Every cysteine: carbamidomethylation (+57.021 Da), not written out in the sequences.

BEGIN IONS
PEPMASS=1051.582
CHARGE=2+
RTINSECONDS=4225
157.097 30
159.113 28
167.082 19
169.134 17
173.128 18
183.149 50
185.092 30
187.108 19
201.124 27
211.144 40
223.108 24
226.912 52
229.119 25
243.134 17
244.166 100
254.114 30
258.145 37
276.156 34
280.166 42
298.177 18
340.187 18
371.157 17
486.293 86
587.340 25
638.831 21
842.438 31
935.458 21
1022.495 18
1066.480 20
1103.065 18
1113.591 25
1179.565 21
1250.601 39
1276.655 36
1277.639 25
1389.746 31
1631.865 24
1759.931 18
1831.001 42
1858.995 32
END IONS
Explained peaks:
244.166 → y2
842.438 → b7
1113.591 → b10
1276.655 → b11
638.831 → b11++
1389.746 → b12
1631.865 → b14
1759.931 → b15
1858.995 → b16
1831.001 → a16
Leading candidate: LQRSLEDGTLYIIEQVPK
Certainty: 90%
Modified residues: none; Calculated monoisotopic mass: 2101.1419 Da; Matched intensity: 29%; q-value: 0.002; Neutral mass: 2101.149 Da; Order taken from the database: L1-D7, G8-L10, I13-E14, P17-K18
Probably mixed in: LDSPVSNSEHIAPLSLPSSPPSVGSVCHIM[Oxidation]GWGSITPIEK (4+), giving b2 229.119, y2 276.156, y4 486.293, y5 587.340, b10 1066.480, b11 1179.565, b12 1250.601

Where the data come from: Enzyme: trypsin. MS instrument: Orbitrap Exploris 480 | fragmentation: HCD.